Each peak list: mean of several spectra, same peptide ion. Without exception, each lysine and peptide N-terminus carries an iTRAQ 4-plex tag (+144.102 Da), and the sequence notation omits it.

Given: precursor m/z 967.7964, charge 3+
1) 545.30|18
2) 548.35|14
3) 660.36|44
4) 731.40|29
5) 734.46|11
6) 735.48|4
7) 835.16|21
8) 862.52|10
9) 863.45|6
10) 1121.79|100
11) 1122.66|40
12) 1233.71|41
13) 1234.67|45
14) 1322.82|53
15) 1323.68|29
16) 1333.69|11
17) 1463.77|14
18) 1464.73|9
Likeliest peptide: ITADDAPGETWHMVFSHQGEIPYR (confidence 90%)
Modifications: only the fixed ones | Chemical formula: C127[13C]3H189N34[15N]O39S | Intensity explained: 75% | Cleavages seen: 9 of 23 | Source protein: Ferredoxin--NADP reductase, leaf isozyme 2, chloroplastic (LFNR2, Q8W493) | Position in protein: 103-126 | Residues whose order the peaks leave open: T2-D4, P7-H12, M13-V14, F15-H17, G19-E20, I21-R24
Ions assigned: 548.35: y4 | 734.46: y6 | 862.52: y7 | 1233.71: y10 | 1463.77: y12 | 1121.79: y19^2 | 1322.82: y23^2 | 545.30: b4 | 660.36: b5 | 731.40: b6 | 835.16: b14^2 | 735.48: y6 13C | 863.45: y7 13C | 1464.73: y12 13C

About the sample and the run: The sample is from Arabidopsis thaliana. The peptide ions were fragmented by CID. Low-resolution MS/MS; allow 0.5 m/z on fragment masses.